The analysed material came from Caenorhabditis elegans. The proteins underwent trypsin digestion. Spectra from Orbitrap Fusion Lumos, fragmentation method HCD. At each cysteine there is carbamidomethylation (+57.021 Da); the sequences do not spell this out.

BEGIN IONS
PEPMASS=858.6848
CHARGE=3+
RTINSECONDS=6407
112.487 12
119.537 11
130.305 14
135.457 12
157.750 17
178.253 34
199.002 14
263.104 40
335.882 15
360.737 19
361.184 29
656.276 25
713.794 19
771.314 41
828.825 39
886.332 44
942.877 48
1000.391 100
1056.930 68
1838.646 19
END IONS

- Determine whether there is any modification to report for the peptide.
  No modifications to list.

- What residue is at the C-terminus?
  Arginine (R)

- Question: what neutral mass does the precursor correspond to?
  The calculation (m/z − 1.00728) × 3 returns 2573.033 Da.

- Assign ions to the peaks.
  m/z 263.104: b2
m/z 361.184: y3
m/z 656.276: y10 2+
m/z 713.794: y11 2+
m/z 771.314: y12 2+
m/z 828.825: y13 2+
m/z 886.332: y14 2+
m/z 942.877: y15 2+
m/z 1000.391: y16 2+
m/z 1056.930: y17 2+

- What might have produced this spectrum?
  FDAQIDLDDDDEEERYEDEGR
Assignment confidence: high, 99%
Alternatives: none

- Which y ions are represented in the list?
  y3, y10, y11, y12, y13, y14, y15, y16 and y17.

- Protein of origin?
  Putative rRNA methyltransferase (CELE_H06I04.3, Q9N5N9), residues 584 to 604.

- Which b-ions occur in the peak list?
  b2.

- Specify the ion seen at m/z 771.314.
  The ion at m/z 771.314 is y12 2+, corresponding to the last 12 residues (DDEEERYEDEGR), charge 2+.